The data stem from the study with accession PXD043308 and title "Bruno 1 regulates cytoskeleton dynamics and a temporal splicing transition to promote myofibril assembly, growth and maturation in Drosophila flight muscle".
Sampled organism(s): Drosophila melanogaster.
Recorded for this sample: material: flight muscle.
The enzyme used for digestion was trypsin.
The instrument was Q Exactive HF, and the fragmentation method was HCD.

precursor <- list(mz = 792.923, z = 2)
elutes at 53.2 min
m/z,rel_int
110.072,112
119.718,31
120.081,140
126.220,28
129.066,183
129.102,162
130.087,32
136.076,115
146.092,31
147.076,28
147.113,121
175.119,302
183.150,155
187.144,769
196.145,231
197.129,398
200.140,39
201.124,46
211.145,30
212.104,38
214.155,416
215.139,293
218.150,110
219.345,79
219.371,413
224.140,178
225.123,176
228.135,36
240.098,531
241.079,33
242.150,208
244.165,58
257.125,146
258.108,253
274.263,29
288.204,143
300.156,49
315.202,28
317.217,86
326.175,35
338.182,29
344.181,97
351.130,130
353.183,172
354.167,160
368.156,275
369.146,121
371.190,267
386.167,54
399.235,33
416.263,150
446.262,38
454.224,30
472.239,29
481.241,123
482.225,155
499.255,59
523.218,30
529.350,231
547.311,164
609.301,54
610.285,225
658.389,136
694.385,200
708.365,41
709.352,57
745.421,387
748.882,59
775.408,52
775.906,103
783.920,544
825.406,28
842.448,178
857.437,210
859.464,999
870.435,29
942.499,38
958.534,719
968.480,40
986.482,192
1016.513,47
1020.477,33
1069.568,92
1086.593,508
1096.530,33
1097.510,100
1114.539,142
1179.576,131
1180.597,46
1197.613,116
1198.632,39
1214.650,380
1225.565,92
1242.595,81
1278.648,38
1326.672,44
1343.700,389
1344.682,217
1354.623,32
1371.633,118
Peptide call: QLEQQVNSELQLR
Confidence: 99%
Matched intensity: 56%
Cleavages seen: 11 of 12
Taxon: Drosophila melanogaster
Order not shown by the fragments: Q1-L2
Peak assignments:
* 175.119 = y1
* 200.140 = int QV-28
* 214.155 = a2
* 224.140 = b2-18
* 225.123 = b2-17
* 228.135 = int QV
* 240.098 = int EQ-18
* 242.150 = b2
* 257.125 = int QQ
* 258.108 = int EQ
* 288.204 = y2
* 353.183 = b3-18
* 354.167 = b3-17
* 368.156 = int EQQ-18
* 371.190 = b3
* 386.167 = int EQQ
* 399.235 = y3-17
* 416.263 = y3
* 481.241 = b4-18
* 482.225 = b4-17
* 499.255 = b4
* 529.350 = y4
* 609.301 = b5-18
* 610.285 = b5-17
* 658.389 = y5
* 708.365 = b6-18
* 709.352 = b6-17
* 745.421 = y6
* 783.920 = prec-18^2+
* 859.464 = y7
* 958.534 = y8
* 1069.568 = y9-17
* 1086.593 = y9
* 1214.650 = y10
* 1326.672 = y11-17
* 1343.700 = y11